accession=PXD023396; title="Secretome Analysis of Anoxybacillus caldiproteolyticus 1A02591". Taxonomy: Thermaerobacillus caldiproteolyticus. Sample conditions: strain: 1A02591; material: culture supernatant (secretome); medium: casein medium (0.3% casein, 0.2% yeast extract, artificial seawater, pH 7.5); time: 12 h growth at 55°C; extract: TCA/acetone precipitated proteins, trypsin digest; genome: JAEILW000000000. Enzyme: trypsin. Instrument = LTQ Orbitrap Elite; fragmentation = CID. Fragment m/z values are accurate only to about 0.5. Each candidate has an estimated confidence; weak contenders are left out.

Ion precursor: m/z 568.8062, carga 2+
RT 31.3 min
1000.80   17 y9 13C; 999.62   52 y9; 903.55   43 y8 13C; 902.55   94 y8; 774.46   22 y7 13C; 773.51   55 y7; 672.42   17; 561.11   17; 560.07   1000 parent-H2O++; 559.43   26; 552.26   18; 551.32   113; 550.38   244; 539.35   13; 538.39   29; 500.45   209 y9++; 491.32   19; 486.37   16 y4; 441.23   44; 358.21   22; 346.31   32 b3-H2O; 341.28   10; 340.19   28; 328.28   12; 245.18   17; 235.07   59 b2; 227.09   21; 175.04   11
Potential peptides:
1. HPETGEVIVR (secure)
PTMs: none | Theoretical neutral mass: 1135.5986 Da | Precursor mass error: -0.6 ppm | Share of listed intensity explained: 71% | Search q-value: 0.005 | Taxon: Thermaerobacillus caldiproteolyticus | Neutral mass: 1135.598 Da | Order not shown by the fragments: T4-E6, V7-R10